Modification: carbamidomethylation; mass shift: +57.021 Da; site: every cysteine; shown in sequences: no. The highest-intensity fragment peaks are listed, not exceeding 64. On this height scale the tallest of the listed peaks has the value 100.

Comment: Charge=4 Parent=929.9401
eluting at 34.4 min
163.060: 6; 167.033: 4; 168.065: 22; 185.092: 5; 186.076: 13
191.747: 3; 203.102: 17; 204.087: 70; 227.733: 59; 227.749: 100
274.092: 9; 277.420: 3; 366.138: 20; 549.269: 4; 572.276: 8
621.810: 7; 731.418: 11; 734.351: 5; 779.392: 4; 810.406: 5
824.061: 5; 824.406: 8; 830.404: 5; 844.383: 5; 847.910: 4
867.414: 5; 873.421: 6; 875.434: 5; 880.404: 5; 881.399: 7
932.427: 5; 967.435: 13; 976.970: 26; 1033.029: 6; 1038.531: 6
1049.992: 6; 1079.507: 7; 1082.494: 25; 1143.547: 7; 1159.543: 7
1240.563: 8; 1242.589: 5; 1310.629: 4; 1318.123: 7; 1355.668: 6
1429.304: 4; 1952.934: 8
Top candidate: VGGAKPAGGDFGEVLNSTANATSTTTTEPPPEQTTESP (confidence 0.60) or another sequence or form (confidence 0.40)
Observed mass: 3715.731 Da
Annotation: 185.092 (y2-H2O), 203.102 (y2), 572.276 (b13 2+), 621.810 (b14 2+), 810.406 (b10), 967.435 (y9-H2O), 1082.494 (y10), 1143.547 (b13), 1242.589 (b14), 1318.123 (b28 2+), 1355.668 (b15)

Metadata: enzyme=trypsin. Fragmentation by HCD.